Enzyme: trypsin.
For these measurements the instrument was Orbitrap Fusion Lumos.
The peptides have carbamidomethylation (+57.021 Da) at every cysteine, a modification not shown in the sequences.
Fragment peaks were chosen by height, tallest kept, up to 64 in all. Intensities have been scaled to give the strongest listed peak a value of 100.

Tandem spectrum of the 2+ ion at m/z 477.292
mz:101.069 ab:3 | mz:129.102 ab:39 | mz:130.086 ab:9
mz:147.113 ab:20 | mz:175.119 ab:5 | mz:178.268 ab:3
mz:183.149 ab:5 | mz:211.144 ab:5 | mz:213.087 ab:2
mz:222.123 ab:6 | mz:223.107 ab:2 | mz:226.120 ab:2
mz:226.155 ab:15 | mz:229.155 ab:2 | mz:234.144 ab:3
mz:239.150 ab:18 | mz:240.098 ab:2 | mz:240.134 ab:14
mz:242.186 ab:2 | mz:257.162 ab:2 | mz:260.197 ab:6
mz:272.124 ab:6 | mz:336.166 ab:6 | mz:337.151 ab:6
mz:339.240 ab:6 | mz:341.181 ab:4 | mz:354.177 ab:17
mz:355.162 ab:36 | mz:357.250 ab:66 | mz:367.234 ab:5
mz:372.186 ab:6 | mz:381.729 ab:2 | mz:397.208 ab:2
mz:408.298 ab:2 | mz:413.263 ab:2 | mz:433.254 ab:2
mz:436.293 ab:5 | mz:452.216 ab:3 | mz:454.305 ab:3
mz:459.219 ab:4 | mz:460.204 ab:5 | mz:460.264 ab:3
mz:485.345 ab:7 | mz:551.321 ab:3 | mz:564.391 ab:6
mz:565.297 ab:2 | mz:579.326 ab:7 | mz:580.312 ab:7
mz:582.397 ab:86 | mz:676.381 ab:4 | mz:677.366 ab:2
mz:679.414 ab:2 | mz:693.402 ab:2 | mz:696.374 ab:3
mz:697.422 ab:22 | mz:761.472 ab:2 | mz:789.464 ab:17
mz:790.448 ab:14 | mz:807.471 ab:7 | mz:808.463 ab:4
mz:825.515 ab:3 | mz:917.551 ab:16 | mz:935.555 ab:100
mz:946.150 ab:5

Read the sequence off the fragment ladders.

Precursor: m/z 477.292; charge: 2+; neutral mass: 952.569 Da.

y series, C-terminal residue first, counted from water plus a proton (19.018):
y1 147.113: +128.095 = K
y2 260.197: +113.084 = L/I
y3 357.250: +97.053 = P
y4 485.345: +128.095 = K
y5 582.397: +97.052 = P
y6 697.422: +115.025 = D
y7 825.515: +128.093 = K
From: last y ion; to: whole peptide (MH+); difference: 128.06 = Q

b series, reading in from the N-terminus, initial value a proton (1.007):
b2 257.162: +256.155 = a gap consistent with K + Q
b3 372.186: +115.024 = D
b? 807.471: +435.285 = a gap, not read here
Mass difference, last b ion to MH+ minus H2O: 128.10 = K

With a calculated mass of 952.571 Da, QKDPKPLK is the matched peptide. The steps do not tell L from I, so the letters chosen there are not shown by the ladders.

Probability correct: 0.99
Fragment matches:
  582.40 y5
  357.25 y3
  129.10 y1-H2O
  355.16 b3-NH3
  697.42 y6
  147.11 y1
  239.15 b2-H2O
  354.18 b3-H2O
  789.46 b7-H2O
  226.16 internal PK
  240.13 b2-NH3
  790.45 b7-NH3
  130.09 y1-NH3
  485.35 y4
  579.33 b5-H2O
  807.47 b7
  580.31 b5-NH3
  339.24 y3-H2O
  372.19 b3
  260.20 y2
  436.29 internal PKPL
  211.14 internal PL
  183.15 internal PL-CO
  676.38 b6-H2O
  341.18 internal KDP
  101.07 a1
  452.22 b4-NH3
  825.52 y7
  679.41 y6-H2O
  413.26 y7++
  226.12 b4-H2O++
  257.16 b2
  213.09 internal DP
  242.19 y2-H2O
  677.37 b6-NH3